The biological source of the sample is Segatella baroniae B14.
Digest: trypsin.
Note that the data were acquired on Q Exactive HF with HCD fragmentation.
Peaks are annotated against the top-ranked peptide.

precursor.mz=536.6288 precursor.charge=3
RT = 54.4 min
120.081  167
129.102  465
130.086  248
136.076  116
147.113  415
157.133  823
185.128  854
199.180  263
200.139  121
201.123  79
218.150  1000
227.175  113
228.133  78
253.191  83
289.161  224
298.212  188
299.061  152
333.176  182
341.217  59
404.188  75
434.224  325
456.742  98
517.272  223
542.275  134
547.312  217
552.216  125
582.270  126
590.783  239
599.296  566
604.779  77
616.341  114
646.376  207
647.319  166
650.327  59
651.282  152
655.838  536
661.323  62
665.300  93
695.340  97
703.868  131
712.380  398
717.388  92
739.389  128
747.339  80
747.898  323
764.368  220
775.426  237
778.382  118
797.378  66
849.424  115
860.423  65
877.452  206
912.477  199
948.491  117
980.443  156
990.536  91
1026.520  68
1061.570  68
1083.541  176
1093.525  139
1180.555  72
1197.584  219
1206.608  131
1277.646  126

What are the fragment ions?
ion	m/z
y1	147.113
y2	218.150
y3	333.176
y4	434.224
y5	547.312
y6	646.376
y7	775.426
y8	912.477
y8^2+	456.742
y9	1026.520
y10	1083.541
y10^2+	542.275
y11	1197.584
y11^2+	599.296
y12^2+	655.838
y13^2+	712.380
y14^2+	747.898
b2	185.128
b3	298.212
b10	1061.570
y1-H2O	129.102
y1-NH3	130.086
y2-H2O	200.139
y2-NH3	201.123
y11-NH3	1180.555
y11-NH3^2+	590.783
y12-NH3^2+	647.319
y13-NH3^2+	703.868
y14-NH3^2+	739.389
a2	157.133
int LL-CO	199.180
int LL	227.175
int LN	228.133
int LLN	341.217

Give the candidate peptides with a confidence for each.
IALLNGNHEVITDAK
Probability correct: 99%

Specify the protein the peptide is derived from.
non-reducing end alpha-L-arabinofuranosidase (PBR_2496, D8DZD6), residues 349 to 363.

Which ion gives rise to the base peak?
At m/z 218.150 the ion is y2, which denotes the last 2 residues (AK), charge 1+.

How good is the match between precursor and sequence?
Taking 536.6299 as the calculated m/z, the error equals -2.0 ppm.

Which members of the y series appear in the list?
y1, y2, y3, y4, y5, y6, y7, y8, y9, y10, y11, y12, y13 and y14.